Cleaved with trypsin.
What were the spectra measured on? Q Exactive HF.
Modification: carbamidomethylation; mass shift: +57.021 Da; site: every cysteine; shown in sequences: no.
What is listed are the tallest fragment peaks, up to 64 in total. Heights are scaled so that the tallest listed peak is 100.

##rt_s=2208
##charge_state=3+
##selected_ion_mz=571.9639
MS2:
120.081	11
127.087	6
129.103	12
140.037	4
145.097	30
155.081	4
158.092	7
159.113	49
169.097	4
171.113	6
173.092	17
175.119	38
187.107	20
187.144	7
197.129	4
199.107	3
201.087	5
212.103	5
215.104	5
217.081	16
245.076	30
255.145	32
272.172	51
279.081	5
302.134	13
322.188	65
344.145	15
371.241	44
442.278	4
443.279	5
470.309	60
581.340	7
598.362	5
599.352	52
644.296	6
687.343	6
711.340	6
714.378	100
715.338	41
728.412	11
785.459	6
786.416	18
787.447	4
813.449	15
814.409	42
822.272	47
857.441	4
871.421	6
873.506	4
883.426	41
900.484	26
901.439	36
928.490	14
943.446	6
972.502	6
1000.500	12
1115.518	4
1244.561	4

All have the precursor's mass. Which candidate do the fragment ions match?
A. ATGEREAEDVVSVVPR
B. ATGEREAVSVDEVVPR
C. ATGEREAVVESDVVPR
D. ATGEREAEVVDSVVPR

B, i.e. ATGEREAVSVDEVVPR. Counting the matched b and y ions gives 8 for A, 15 for B, 10 for C and 9 for D.

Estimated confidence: secure, 99%
Identified fragments: 175.119 [y1] | 272.172 [y2] | 371.241 [y3] | 470.309 [y4] | 599.352 [y5] | 714.378 [y6] | 813.449 [y7] | 900.484 [y8] | 173.092 [b2] | 644.296 [b6] | 715.338 [b7] | 814.409 [b8] | 901.439 [b9] | 1000.500 [b10] | 1244.561 [b12] | 158.092 [y1-NH3] | 255.145 [y2-NH3] | 581.340 [y5-H2O] | 155.081 [b2-H2O] | 212.103 [b3-H2O] | 883.426 [b9-H2O] | 145.097 [a2] | 687.343 [a7] | 786.416 [a8] | 857.441 [prec++] | 159.113 [int(VS-CO)] | 169.097 [int(VS-H2O)] | 171.113 [int(AV)] | 187.107 [int(VS)] | 197.129 [int(VP)] | 201.087 [int(EA)] | 215.104 [int(VD)] | 217.081 [int(DE-CO)] | 245.076 [int(DE)] | 302.134 [int(SVD)] | 344.145 [int(VDE)]